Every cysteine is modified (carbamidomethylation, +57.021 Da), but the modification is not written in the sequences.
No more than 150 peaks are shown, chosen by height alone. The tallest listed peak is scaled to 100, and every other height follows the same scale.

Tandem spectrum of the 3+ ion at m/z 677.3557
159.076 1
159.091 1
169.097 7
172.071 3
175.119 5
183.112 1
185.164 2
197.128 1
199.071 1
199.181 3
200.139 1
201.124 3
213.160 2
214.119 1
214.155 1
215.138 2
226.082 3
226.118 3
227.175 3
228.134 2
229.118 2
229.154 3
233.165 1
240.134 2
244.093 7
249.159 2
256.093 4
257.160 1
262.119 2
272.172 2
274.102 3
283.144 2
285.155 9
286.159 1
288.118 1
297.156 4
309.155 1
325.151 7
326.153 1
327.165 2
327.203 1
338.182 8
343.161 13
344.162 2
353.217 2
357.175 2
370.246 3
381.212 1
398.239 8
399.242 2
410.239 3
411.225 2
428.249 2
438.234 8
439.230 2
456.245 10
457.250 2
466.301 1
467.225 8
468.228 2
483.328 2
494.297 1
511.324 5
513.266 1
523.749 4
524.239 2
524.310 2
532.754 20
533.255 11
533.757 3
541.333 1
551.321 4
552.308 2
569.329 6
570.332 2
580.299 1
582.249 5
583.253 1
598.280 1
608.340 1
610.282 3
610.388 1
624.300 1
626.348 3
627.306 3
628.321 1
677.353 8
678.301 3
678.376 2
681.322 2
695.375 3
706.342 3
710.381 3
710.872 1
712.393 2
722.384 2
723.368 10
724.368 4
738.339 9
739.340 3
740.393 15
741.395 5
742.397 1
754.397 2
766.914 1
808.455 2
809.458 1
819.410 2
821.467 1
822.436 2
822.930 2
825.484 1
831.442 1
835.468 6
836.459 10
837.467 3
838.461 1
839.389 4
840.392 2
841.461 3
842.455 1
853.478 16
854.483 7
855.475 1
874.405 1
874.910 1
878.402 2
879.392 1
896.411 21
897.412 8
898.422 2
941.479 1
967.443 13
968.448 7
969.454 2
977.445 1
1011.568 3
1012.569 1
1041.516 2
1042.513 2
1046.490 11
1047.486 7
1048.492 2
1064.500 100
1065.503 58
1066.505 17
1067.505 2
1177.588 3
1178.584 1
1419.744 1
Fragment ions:
y1 +R	175.12
y2 +Y	338.18
y3 +E	467.23
y4 +D	582.25
y5 +V	681.32
y6 +G	738.34
y7 +T	839.39
y8 +G	896.41
y9 +A	967.44
y10 +P	1064.50
y10^2	532.75
y11 +I	1177.59
b2 +EN	244.09
b3 +V	343.16
b4 +I	456.25
b5 +I	569.33
b6 +G	626.35
b7 +N	740.39
b8 +I	853.48
y8-18	878.40
y10-18	1046.49
y10-18^2	523.75
y10-17^2	524.24
b2-18	226.08
b3-18	325.15
b4-18	438.23
b5-18	551.32
b5-17	552.31
b6-18	608.34
b7-18	722.38
b7-17	723.37
b8-18	835.47
a4	428.25
a5	541.33
a8	825.48
precursor^3	677.35
int(GT)	159.08
int(PA)	169.10
int(GN)	172.07
int(VI-28)	185.16
int(II-28)	199.18
int(NI-28)	200.14
int(VI)	213.16
int(NV)	214.12
int(PAG)	226.12
int(II)	227.18
int(NI)	228.13
int(IGN)	285.16
int(PAGT)	327.17
int(NVI)	327.20
int(IIGN)	398.24
int(IGN) iso1	286.16
b3-18 iso1	326.15
b3 iso1	344.16
int(IIGN) iso1	399.24
b4 iso1	457.25
y3 iso1	468.23
y10^2 iso1	533.26
y10^2 iso2	533.76
b5 iso1	570.33
y4 iso1	583.25
b7-17 iso1	724.37
y6 iso1	739.34
b7 iso1	741.40
b7 iso2	742.40
y7 iso1	840.39
b8 iso1	854.48
y8 iso1	897.41
y8 iso2	898.42
y9 iso1	968.45
y9 iso2	969.45
y10-18 iso1	1047.49
y10-18 iso2	1048.49
y10 iso1	1065.50
y10 iso2	1066.51
y10 iso3	1067.51
y11 iso1	1178.58
ID: ENVIIGNIIPAGTGVDEYR
Est. probability: 0.99
Calculated mass: 2029.0480 Da | Mass error: -1.4 ppm | Matched intensity: 79% | Bonds covered: 17 of 18 | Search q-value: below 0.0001 | Protein: DNA-directed RNA polymerase subunit beta' (rpoC, O67763) | Precursor neutral mass: 2029.045 Da

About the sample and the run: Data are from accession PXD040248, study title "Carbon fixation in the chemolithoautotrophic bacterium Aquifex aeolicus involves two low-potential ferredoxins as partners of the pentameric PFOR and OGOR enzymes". The sample was obtained from Aquifex aeolicus. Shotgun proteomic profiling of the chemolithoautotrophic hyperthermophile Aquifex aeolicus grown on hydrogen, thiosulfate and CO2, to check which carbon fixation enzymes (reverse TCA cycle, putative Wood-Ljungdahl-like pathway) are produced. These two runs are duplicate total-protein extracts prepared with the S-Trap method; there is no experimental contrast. Conditions of this sample: strain: VF5; material: cells; medium: SME mineral medium with thiosulfate under H2/CO2; time: late exponential phase; extract: total protein extract (5% SDS), S-Trap digestion. The digestion used trypsin. The fragmentation method was HCD, and the measurements were made on Q Exactive.